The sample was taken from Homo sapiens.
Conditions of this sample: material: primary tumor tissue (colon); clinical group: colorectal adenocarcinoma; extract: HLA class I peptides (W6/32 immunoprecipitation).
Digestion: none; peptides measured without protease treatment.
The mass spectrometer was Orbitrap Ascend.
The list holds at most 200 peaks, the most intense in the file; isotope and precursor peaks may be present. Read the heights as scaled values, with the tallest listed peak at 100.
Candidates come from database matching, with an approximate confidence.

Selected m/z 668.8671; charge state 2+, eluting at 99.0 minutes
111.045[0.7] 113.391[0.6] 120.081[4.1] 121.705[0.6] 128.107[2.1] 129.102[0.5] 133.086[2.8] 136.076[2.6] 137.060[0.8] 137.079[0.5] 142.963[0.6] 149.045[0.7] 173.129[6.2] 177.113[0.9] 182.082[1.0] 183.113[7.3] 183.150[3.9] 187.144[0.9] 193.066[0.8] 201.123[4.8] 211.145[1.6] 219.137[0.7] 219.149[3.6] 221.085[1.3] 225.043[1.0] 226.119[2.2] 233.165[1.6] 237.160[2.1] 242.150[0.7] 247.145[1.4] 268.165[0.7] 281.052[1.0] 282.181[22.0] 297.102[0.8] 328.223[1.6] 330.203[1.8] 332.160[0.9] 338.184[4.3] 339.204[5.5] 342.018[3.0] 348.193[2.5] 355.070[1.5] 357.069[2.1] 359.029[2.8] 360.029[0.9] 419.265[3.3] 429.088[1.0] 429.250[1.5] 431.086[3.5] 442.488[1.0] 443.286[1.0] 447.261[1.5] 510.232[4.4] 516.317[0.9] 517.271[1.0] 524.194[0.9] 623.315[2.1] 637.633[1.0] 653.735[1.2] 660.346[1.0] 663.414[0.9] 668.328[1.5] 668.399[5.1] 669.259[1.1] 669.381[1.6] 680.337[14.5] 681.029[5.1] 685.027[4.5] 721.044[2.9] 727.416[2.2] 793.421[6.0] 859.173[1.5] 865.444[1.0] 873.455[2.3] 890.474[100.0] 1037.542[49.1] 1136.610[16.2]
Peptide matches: {"VTVFPIGIGDRY": "almost certain, 99%"}
Formula: C63H97N15O17 | Explained intensity: 76% | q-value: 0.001 | Protein's organism: Homo sapiens | Observed mass: 1335.720 Da | Residues the ladder does not order: V1-T2, G9-D10
Labelled peaks: 120.081 imm(F) | 136.076 imm(Y) | 137.079 imm(Y) iso1 | 173.129 a2 | 182.082 y1 | 183.113 b2-H2O | 183.150 internal PI-CO | 201.123 b2 | 211.145 internal PI | 219.149 internal VF-CO | 247.145 internal VF | 268.165 internal PIG | 282.181 b3-H2O | 332.160 y6-NH3²⁺ | 338.184 y2 | 348.193 internal TVF | 419.265 a4 | 429.250 b4-H2O | 447.261 b4 | 510.232 y4 | 623.315 y5 | 680.337 y6 | 793.421 y7 | 873.455 y8-NH3 | 890.474 y8 | 1037.542 y9 | 1136.610 y10